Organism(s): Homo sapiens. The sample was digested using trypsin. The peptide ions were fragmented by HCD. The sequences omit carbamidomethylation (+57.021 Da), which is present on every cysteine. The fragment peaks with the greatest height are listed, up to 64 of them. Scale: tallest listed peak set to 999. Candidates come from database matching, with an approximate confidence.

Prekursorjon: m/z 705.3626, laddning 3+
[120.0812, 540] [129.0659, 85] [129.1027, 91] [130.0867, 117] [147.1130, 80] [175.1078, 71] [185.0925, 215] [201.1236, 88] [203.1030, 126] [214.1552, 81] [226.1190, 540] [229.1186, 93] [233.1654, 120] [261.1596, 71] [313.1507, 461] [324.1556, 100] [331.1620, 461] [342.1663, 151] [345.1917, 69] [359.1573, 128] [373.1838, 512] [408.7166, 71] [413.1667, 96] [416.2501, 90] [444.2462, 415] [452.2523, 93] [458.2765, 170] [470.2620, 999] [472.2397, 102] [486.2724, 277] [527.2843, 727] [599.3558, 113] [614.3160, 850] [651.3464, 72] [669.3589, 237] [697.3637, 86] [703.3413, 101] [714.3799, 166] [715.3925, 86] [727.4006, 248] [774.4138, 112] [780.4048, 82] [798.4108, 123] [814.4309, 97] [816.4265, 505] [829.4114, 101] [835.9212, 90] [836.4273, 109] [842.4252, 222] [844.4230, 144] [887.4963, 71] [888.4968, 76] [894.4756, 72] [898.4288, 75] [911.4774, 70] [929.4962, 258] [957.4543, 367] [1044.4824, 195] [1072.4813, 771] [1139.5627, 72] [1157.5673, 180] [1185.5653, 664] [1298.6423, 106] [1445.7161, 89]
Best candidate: TTQIPQFILDDSLN(+0.98)GPPEK (confident)
PTMs: deamidation on N14; Elemental formula: C94H148N22O33; Protein's organism: Homo sapiens; Measured neutral mass: 2113.066 Da
Labelled peaks:
147.1130	y1+
470.2620	y4+
527.2843	y5+
842.4252	y8+
957.4543	y9+
1072.4813	y10+
1185.5653	y11+
1298.6423	y12+
1445.7161	y13+
835.9212	y15++
203.1030	b2+
331.1620	b3+
444.2462	b4+
669.3589	b6+
816.4265	b7+
129.1027	y1-H2O+
130.0867	y1-NH3+
452.2523	y4-H2O+
185.0925	b2-H2O+
313.1507	b3-H2O+
651.3464	b6-H2O+
798.4108	b7-H2O+
175.1078	a2+
416.2501	a4+
201.1236	SL internal
226.1190	PQ internal
229.1186	LD internal
233.1654	FI-CO internal
261.1596	FI internal
324.1556	PPE internal
486.2724	IPQF internal
599.3558	PQFIL internal
714.3799	PQFILD internal
120.0812	imm F
836.4273	y15++ 13C